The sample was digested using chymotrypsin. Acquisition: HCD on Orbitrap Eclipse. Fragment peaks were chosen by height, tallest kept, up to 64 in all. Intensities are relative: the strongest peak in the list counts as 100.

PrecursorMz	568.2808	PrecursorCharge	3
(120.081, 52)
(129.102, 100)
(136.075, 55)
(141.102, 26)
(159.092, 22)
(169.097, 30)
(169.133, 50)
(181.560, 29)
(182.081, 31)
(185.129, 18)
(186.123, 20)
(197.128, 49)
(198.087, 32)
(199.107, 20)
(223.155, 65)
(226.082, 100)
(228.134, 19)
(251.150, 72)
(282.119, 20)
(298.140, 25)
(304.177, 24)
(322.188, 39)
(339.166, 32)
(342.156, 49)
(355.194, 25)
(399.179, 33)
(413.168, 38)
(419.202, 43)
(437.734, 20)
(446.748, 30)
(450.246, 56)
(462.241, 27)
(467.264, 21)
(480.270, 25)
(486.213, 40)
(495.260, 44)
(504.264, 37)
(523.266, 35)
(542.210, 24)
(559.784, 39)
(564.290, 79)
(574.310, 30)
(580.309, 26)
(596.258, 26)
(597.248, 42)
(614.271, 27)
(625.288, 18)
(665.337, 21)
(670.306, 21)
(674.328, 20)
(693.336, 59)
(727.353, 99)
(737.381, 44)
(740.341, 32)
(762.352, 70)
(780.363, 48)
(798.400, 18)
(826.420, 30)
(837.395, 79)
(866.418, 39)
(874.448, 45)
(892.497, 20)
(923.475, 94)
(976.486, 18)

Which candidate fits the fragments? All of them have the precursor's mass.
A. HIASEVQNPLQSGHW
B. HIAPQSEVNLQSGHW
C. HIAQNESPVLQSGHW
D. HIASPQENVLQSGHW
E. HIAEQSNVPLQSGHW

C, sequence HIAQNESPVLQSGHW. b and y ions matched in the spectrum: 8 for A, 8 for B, 15 for C, 9 for D and 11 for E.

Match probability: 0.99
Annotated peaks: 342.16 -> y2 +HW, 399.18 -> y3 +G, 486.21 -> y4 +S, 614.27 -> y5 +Q, 727.35 -> y6 +L, 826.42 -> y7 +V, 923.48 -> y8 +P, 462.24 -> y8 2+, 251.15 -> b2 +HI, 322.19 -> b3 +A, 450.25 -> b4 +Q, 564.29 -> b5 +N, 693.34 -> b6 +E, 780.36 -> b7 +S, 976.49 -> b9 +PV, 596.26 -> y5-H2O, 597.25 -> y5-NH3, 304.18 -> b3-H2O, 762.35 -> b7-H2O, 223.16 -> a2, 665.34 -> a6, 169.13 -> internal PV-CO, 185.13 -> internal IA, 197.13 -> internal PV, 282.12 -> internal SGH, 159.09 -> Imm-W